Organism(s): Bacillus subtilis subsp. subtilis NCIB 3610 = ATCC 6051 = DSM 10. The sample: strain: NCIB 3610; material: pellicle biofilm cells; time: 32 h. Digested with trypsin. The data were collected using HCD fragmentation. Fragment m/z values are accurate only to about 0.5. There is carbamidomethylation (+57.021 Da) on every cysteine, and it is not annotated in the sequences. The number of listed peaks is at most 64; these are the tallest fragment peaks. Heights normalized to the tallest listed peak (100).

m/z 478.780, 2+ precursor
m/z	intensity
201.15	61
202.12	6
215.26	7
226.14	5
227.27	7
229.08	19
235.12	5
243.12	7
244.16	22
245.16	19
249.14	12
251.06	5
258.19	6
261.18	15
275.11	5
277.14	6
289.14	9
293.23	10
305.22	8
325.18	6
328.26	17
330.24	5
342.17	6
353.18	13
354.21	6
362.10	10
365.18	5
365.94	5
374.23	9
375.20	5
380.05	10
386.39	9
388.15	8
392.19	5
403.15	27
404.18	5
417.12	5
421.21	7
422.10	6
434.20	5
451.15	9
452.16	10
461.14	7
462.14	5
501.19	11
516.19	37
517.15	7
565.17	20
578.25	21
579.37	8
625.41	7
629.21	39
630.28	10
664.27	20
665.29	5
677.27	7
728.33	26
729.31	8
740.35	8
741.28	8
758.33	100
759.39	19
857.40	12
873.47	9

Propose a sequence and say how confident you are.
VVELLNGGR (0.99)

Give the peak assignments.
289.14 = y3 | 403.15 = y4 | 404.18 = y4 13C | 516.19 = y5 | 517.15 = y5 13C | 629.21 = y6 | 630.28 = y6 13C | 740.35 = y7-H2O | 758.33 = y7 | 759.39 = y7 13C | 857.40 = y8

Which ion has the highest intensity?
Identity of m/z 758.33: y7 - the last 7 residues (ELLNGGR), charge 1+.

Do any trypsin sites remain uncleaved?
None present.

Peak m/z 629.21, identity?
mz=629.21; ion=y6; description=the last 6 residues (LLNGGR), charge 1+